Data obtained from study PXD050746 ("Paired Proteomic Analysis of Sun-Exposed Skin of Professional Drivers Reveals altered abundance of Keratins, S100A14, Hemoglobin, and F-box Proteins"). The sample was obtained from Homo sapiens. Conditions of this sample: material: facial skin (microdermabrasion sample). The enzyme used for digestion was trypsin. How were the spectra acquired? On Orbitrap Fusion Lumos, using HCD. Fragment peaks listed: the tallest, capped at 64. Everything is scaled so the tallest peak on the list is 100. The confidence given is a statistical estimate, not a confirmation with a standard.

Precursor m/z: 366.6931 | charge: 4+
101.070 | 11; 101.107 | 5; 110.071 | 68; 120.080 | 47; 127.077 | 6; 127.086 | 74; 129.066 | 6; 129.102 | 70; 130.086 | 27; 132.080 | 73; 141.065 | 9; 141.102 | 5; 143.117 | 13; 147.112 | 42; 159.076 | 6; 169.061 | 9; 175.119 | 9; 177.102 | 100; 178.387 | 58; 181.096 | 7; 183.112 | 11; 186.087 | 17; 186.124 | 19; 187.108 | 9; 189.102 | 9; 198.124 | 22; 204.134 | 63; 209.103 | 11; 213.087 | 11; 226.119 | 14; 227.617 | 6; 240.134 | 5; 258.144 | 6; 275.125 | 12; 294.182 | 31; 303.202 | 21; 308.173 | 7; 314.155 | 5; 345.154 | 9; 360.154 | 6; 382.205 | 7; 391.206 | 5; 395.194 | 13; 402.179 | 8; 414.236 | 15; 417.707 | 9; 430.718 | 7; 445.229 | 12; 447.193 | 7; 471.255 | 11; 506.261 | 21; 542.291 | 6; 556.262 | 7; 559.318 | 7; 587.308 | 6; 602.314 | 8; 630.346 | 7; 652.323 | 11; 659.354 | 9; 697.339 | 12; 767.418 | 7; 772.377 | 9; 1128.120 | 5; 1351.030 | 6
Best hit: [Carbamidomethyl]-FGQGIHHAAGQVGK
Confidence in the match: 70%
Other contenders: another sequence or form (30%)
Interpreted peaks:
- a1, 177.102
- y1-H2O, 129.102
- imm. H, 110.071
- y2, 204.134
- imm. F, 120.080
- y1, 147.112
- y1-NH3, 130.086
- y3, 303.202
- y2-H2O, 186.124
- y4-NH3, 414.236
- b6, 697.339
- int GIHH, 445.229
- imm. Q, 101.070
- y5-NH3, 471.255
- b7(2+), 417.707
- y2-NH3, 187.108
- int GIH, 308.173
- y6, 559.318
- b4, 447.193
- y8, 767.418
- y6-NH3, 542.291
- imm. K, 101.107